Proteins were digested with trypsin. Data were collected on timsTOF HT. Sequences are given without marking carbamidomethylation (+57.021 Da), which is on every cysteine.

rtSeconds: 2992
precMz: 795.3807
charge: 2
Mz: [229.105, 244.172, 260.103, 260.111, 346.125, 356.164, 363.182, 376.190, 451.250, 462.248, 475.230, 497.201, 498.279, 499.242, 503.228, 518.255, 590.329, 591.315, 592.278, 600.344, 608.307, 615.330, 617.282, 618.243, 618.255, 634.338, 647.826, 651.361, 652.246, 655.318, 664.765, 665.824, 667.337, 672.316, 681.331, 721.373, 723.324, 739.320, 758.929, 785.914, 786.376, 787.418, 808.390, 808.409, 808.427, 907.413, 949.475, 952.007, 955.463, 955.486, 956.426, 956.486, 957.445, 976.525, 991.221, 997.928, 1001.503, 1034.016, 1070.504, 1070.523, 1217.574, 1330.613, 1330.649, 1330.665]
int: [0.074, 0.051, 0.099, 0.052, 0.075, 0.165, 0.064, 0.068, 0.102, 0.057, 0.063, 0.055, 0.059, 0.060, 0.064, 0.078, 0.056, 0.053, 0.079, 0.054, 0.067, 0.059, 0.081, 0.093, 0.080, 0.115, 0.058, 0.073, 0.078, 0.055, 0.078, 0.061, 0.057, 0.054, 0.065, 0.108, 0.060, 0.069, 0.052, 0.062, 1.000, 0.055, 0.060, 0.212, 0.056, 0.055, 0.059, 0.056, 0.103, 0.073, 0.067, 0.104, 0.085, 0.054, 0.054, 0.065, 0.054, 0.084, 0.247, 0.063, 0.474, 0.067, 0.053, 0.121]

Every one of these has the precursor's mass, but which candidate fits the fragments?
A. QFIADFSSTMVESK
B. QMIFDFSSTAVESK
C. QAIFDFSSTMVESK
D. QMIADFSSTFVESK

Option B, QMIFDFSSTAVESK. Matching the b and y ions to the spectrum gives 2 for A, 12 for B, 2 for C and 6 for D.

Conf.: 99%
Fragment annotation: 260.103 [b2] | 356.164 [b3-NH3] | 363.182 [y3] | 462.248 [y4] | 497.201 [FDFS internal] | 503.228 [b4-NH3] | 617.282 [b5-H2O] | 618.255 [b5-NH3] | 634.338 [y6] | 665.824 [y12^2+] | 721.373 [y7] | 786.376 [prec-H2O^2+] | 808.409 [y8] | 955.463 [y9] | 956.426 [b8] | 1070.504 [y10] | 1217.574 [y11] | 1330.649 [y12]